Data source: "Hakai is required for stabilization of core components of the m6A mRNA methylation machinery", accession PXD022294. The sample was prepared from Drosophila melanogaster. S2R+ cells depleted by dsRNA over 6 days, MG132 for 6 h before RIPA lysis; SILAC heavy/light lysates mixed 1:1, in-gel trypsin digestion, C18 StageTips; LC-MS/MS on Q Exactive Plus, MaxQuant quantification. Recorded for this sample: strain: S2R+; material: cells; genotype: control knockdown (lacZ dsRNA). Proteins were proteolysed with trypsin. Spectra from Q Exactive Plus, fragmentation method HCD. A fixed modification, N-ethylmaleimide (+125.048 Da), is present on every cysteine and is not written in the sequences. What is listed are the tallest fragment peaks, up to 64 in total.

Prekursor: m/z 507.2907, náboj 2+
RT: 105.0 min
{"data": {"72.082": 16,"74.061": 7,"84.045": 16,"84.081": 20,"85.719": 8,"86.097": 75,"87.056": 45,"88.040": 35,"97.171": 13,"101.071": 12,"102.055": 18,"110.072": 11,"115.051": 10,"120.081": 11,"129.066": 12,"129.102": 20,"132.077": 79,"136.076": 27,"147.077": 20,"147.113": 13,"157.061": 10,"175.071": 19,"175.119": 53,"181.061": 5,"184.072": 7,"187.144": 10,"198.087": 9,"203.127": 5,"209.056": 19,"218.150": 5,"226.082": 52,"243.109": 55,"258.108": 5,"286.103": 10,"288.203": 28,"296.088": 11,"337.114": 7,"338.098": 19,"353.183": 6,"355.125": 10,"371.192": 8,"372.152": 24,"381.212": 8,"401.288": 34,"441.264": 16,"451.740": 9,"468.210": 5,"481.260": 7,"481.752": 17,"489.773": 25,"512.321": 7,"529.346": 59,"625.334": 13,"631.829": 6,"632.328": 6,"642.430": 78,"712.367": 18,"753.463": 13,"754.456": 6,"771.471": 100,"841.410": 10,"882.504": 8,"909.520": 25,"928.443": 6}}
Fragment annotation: 175.119 is y1 +R; 288.203 is y2 +L; 401.288 is y3 +L; 529.346 is y4 +Q; 642.430 is y5 +L; 771.471 is y6 +E; 243.109 is b2 +NQ; 372.152 is b3 +E; 512.321 is y4-17; 753.463 is y6-18; 882.504 is y7-17; 441.264 is y7-18^2+; 226.082 is b2-17; 355.125 is b3-17; 468.210 is b4-17; 87.056 is a1; 258.108 is internal QE; 353.183 is internal QEL-18; 371.192 is internal QEL; 84.045 is immonium E-18; 86.097 is immonium L/I; 101.071 is immonium Q; 102.055 is immonium E
Peptide call: NQELQLLR
Probability correct: 0.99
Formula: C43H76N14O14 | Bonds covered: 6 of 7 | Source protein: Protein lava lamp (lva, Q8MSS1) | Order not fixed by the main ion series: N1-Q2
Likely interfering peptide: SSESPFSFK, 2+, precursor 508.24. Ions: 147.113 is y1; 175.071 is b2; 381.212 is y3; 625.334 is y5; 712.367 is y6; 841.410 is y7; 928.443 is y8